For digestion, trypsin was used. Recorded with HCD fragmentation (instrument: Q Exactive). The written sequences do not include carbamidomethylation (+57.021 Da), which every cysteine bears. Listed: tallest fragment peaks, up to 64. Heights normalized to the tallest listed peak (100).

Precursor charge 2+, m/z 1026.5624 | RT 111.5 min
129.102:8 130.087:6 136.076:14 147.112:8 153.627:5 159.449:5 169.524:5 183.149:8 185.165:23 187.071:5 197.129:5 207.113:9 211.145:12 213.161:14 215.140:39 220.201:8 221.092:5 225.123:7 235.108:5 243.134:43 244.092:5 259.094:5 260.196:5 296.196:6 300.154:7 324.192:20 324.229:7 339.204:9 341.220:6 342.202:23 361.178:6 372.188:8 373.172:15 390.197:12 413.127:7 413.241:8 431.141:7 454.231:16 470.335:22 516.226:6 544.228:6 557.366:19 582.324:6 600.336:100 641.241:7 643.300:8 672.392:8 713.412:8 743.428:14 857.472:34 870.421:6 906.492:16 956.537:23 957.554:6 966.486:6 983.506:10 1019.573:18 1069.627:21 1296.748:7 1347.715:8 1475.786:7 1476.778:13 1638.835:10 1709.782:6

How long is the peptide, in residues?
The peptide is 19 residues long.

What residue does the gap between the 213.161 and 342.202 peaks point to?
They sit 129.041 apart, and that matches glutamate (E) (residue mass 129.043).

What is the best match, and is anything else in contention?
VIEGEDLNILVGSIPIQDK
Reliability: 0.99
Not ruled out: -

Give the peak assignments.
m/z 147.11: y1 +K
m/z 390.20: y3 +QD
m/z 600.34: y5 +PI
m/z 713.41: y6 +I
m/z 857.47: y8 +GS
m/z 956.54: y9 +V
m/z 1069.63: y10 +L
m/z 1296.75: y12 +NI
m/z 213.16: b2 +VI
m/z 342.20: b3 +E
m/z 643.30: b6 +GED
m/z 870.42: b8 +LN
m/z 983.51: b9 +I
m/z 129.10: y1-H2O
m/z 130.09: y1-NH3
m/z 372.19: y3-H2O
m/z 373.17: y3-NH3
m/z 582.32: y5-H2O
m/z 324.19: b3-H2O
m/z 966.49: b9-NH3
m/z 185.17: a2
m/z 183.15: internal-IP-CO
m/z 187.07: internal-EG
m/z 211.15: internal-IP
m/z 215.14: internal-IE-CO
m/z 225.12: internal-IE-H2O
m/z 243.13: internal-IE
m/z 244.09: internal-QD
m/z 300.15: internal-IEG
m/z 324.23: internal-IPI
m/z 339.20: internal-PIQ
m/z 341.22: internal-LNI
m/z 431.14: internal-EGED
m/z 454.23: internal-PIQD